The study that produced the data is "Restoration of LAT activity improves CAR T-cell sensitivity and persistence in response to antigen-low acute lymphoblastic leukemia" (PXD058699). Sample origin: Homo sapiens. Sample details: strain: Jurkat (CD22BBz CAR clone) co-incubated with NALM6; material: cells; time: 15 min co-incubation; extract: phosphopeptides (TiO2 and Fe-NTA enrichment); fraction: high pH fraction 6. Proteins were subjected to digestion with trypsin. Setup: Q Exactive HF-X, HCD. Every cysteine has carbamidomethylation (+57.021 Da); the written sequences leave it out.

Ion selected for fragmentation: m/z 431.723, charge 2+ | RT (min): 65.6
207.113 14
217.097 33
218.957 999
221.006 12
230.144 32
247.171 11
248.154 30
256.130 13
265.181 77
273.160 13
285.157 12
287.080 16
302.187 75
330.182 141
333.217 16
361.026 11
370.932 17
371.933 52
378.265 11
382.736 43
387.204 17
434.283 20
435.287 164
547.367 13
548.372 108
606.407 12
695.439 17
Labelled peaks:
y2 265.181
y3 378.265
y4 435.287
y5 548.372
y6 695.439
y2-H2O 247.171
y2-NH3 248.154
b2-H3PO4 217.097
b3-H3PO4 330.182
b4-H3PO4 387.204
a2 287.080
prec-H3PO4++ 382.736
int(GIN) 285.157
Assignment: S(ph)FLGINK(+4)
Assignment confidence: high, 99%
Runners-up: n/a
Modifications: phosphorylation on S1 and a SILAC label on K7; Chemical formula: C36H56[2H]4N9O13P; Calculated monoisotopic mass: 861.4299 Da; Explained intensity: 34%; Cleavages seen: 5 of 6; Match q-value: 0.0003; Organism: Homo sapiens; Observed mass: 861.431 Da; Order taken from the database: N6-K7